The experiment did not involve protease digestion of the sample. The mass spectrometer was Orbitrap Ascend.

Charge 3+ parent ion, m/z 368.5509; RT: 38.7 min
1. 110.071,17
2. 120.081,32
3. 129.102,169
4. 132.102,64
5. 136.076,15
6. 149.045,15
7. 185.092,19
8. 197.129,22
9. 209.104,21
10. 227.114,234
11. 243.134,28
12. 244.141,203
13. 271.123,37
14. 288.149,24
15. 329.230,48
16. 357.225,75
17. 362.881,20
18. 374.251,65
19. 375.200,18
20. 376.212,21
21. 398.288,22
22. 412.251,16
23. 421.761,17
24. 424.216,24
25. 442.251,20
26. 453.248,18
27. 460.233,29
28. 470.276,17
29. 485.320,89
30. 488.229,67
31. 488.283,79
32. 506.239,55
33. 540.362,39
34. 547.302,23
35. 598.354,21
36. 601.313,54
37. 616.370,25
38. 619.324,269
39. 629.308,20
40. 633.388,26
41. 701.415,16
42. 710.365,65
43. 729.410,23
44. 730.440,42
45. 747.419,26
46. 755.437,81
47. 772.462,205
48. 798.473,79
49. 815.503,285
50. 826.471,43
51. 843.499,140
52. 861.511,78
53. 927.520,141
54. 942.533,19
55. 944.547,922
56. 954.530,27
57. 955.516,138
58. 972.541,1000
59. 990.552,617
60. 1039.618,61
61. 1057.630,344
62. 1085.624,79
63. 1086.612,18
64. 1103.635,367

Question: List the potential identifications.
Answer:
1. SRLKMRAEL (prob. 99%)

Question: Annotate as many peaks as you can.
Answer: 132.102 = y1, 227.114 = b2-NH3, 243.134 = y2-H2O, 244.141 = b2, 288.149 = int. MR, 329.230 = a3, 357.225 = b3, 398.288 = int. RLK, 470.276 = y4-H2O, 485.320 = b4, 488.229 = int. MRAE, 488.283 = y4, 598.354 = b5-H2O, 601.313 = y5-H2O, 619.324 = y5, 729.410 = y6-H2O, 747.419 = y6, 755.437 = b6-NH3, 772.462 = b6, 815.503 = a7, 826.471 = b7-NH3, 843.499 = b7, 944.547 = a8, 954.530 = b8-H2O, 955.516 = b8-NH3, 972.541 = b8, 1103.635 = precursor

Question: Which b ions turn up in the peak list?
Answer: b2, b3, b4, b6, b7 and b8.

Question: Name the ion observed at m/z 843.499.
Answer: m/z 843.499 is due to b7, that is, the first 7 residues (SRLKMRA), charge 1+.

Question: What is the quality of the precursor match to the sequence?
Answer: Error in ppm: +2.5 (calculated m/z 368.5500).

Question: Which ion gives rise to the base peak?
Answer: Peak at m/z 972.541, assigned b8: the first 8 residues (SRLKMRAE), charge 1+.